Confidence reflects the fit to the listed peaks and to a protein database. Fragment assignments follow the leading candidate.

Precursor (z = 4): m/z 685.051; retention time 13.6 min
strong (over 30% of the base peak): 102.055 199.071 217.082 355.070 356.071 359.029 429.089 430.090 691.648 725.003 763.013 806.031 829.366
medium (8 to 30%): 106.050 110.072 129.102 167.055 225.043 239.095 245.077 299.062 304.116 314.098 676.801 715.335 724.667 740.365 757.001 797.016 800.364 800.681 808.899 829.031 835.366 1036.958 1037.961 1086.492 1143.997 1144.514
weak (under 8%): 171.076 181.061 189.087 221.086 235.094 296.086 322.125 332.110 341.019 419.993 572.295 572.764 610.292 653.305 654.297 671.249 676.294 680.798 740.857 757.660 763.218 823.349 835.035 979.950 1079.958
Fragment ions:
ion	m/z
y1	106.050
y2	235.094
y3	322.125
b2 2+	129.102
b12 2+	740.365
b13 2+	808.899
b15 3+	610.292
b16 3+	653.305
b17 2+	1036.958
b17 3+	691.648
b18 2+	1086.492
b18 3+	724.667
b19 2+	1143.997
b19 3+	763.013
b20 3+	806.031
b21 3+	835.035
y2-H2O	217.082
y3-H2O	304.116
parent-NH3 4+	680.798
internal DES-H2O	314.098
internal DES	332.110
internal PDEDVD	671.249
imm. E	102.055
imm. H	110.072
b18 3+ 13C	725.003
b21 3+ 13C	835.366
Leading candidate: KKQQQEKEDAEHHPDEDVDESES, 99%
Modifications: none | Formula: C110H169N33O49 | Monoisotopic mass: 2736.1747 Da | Share of listed intensity explained: 46% | Backbone bonds with an ion: 11 of 22 | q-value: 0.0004 | Source protein: Crooked neck-like protein 1 (CRNKL1, Q9BZJ0) | Observed mass: 2736.175 Da

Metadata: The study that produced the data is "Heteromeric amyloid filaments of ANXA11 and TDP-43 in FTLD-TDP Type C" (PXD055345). Organism(s): Homo sapiens. Recorded for this sample: material: prefrontal cortex, sarkosyl-insoluble filament extract; clinical group: FTLD-TDP type C; extract: sarkosyl-insoluble, chymotrypsin digest; fraction: 5. Proteolytic enzyme: chymotrypsin. MS instrument: Q Exactive Plus | fragmentation: HCD.